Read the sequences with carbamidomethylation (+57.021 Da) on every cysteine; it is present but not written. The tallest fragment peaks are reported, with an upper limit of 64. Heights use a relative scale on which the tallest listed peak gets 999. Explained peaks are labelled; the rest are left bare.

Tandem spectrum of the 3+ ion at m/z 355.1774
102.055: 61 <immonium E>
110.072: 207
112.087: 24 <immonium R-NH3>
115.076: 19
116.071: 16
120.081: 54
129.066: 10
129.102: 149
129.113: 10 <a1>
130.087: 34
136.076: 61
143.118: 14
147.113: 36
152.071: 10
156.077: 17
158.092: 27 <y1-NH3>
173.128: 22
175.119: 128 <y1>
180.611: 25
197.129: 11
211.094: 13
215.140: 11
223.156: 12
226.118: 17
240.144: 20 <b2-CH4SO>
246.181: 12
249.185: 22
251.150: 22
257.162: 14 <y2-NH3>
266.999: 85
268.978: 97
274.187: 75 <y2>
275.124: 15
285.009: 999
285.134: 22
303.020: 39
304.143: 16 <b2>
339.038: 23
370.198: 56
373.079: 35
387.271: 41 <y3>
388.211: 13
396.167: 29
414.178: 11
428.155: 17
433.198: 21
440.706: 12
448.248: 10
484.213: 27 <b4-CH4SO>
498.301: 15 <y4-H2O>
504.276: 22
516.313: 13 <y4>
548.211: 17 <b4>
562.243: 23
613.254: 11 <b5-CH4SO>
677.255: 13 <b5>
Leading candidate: RM(+15.99)EDEIVR (strong, 90%)
PTMs: oxidation on M2
Calculated mass: 1062.5128 Da
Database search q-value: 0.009

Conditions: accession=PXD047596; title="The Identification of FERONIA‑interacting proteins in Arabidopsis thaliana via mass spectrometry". The origin of the sample is Arabidopsis thaliana. Proteolysis was carried out with trypsin. Instrument: Q Exactive HF-X, HCD.